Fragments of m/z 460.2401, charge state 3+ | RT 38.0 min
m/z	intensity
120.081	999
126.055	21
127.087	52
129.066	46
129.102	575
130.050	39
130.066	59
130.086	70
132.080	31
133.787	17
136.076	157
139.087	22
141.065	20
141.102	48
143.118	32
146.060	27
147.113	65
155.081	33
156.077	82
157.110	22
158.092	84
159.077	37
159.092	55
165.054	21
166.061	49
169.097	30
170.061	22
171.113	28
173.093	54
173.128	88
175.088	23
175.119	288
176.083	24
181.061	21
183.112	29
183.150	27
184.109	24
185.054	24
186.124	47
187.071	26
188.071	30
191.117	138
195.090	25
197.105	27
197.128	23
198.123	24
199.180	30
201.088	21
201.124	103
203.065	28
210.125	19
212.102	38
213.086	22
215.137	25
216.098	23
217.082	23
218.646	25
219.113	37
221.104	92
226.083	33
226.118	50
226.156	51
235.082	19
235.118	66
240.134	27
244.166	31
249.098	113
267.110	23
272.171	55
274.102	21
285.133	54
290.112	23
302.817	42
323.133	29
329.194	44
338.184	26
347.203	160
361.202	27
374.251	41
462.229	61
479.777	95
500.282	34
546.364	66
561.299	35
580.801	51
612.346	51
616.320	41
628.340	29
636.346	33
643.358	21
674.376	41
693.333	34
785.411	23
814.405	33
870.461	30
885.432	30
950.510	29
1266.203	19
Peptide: FASDAGRIVDTAR, probability 0.99
Precursor mass error: -1.2 ppm
Bond coverage: 8 of 12
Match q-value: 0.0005
Neutral mass: 1377.698 Da
Marked peaks: imm F 120.081 | y(1)-H2O 157.110 | y(1)-NH3 158.092 | y(1) 175.119 | a(2) 191.117 | b(2) 219.113 | internal ASD 274.102 | y(3)-H2O 329.194 | y(3) 347.203 | y(4) 462.229 | y(9)++ 479.777 | y(5) 561.299 | y(11)++ 580.801 | y(12)++ 616.320 | y(6) 674.376

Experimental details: Experimental condition: material: conidial surface peptides (trypsin shaving); medium: potato dextrose agar. The digesting enzyme was trypsin. Data were collected on Q Exactive HF.